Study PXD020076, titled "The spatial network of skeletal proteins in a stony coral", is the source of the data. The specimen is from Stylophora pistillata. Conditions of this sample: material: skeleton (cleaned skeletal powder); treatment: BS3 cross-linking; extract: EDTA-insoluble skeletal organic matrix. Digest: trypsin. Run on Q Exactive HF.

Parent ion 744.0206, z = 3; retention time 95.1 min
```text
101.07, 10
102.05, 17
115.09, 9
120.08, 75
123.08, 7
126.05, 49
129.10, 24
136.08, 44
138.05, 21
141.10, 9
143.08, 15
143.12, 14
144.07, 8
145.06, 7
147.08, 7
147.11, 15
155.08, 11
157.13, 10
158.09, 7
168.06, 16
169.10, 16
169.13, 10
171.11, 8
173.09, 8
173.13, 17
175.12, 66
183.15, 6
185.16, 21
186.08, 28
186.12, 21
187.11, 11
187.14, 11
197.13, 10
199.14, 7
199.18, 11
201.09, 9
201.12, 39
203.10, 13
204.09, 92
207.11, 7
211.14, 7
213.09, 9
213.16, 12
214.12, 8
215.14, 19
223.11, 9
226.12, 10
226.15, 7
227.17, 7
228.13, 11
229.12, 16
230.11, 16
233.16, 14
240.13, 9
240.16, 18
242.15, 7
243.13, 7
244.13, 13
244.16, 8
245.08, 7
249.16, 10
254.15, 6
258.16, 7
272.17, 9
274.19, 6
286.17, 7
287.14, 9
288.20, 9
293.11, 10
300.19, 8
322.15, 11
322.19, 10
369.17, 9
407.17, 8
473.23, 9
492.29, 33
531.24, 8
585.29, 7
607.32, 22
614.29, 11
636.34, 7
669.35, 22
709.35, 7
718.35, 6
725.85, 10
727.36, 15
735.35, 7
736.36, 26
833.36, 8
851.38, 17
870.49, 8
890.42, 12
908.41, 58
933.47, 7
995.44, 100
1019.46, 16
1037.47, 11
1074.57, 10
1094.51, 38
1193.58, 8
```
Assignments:
| m/z | ion |
|---|---|
| 175.12 | y1 |
| 322.19 | y2 |
| 492.29 | y4 |
| 607.32 | y5 |
| 736.36 | y6 |
| 851.38 | y7 |
| 908.41 | y8 |
| 995.44 | y9 |
| 1094.51 | y10 |
| 1193.58 | y11 |
| 143.08 | b2 |
| 244.13 | b3 |
| 531.24 | b6 |
| 1037.47 | b10 |
| 158.09 | y1-NH3 |
| 718.35 | y6-H2O |
| 226.12 | b3-H2O |
| 727.36 | b8-H2O |
| 890.42 | b9-H2O |
| 1019.46 | b10-H2O |
| 115.09 | a2 |
| 286.17 | int ALT |
| 102.05 | imm E |
| 120.08 | imm F |
| 136.08 | imm Y |
Proposed peptide: AATSEALTYEVVSGN[Deamidated]EDGLFR
Confidence in the match: 99%
Modified residues: deamidation on N15; Chemical formula: C96H148N24O37; Monoisotopic mass: 2229.0437 Da; Precursor mass error: -1.7 ppm; Explained intensity: 40%; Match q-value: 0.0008